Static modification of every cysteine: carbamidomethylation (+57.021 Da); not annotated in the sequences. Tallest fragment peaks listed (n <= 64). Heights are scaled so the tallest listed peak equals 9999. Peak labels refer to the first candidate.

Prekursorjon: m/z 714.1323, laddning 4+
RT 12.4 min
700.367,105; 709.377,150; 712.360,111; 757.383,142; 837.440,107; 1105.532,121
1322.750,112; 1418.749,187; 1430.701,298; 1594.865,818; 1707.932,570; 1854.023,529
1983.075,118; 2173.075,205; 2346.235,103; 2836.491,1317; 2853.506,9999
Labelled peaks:
1594.865 y14+
1983.075 y17+ +QFL
837.440 y23+++
700.367 b8+
757.383 b9+ +G
2853.506 precursor+
Interpretation: GASKGEGLGNQFLTNIRETEAIGHVVR
Confidence: 0.60
Runners-up: anything else (prob. 0.40)
Neutral mass: 2852.500 Da

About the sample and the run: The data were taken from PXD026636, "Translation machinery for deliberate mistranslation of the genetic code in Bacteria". The sample comes from Escherichia coli. Sample conditions: material: affinity-purified GFP-mCherry reporter protein; extract: trypsin and chymotrypsin digest. Protease: trypsin. Instrument = timsTOF Pro.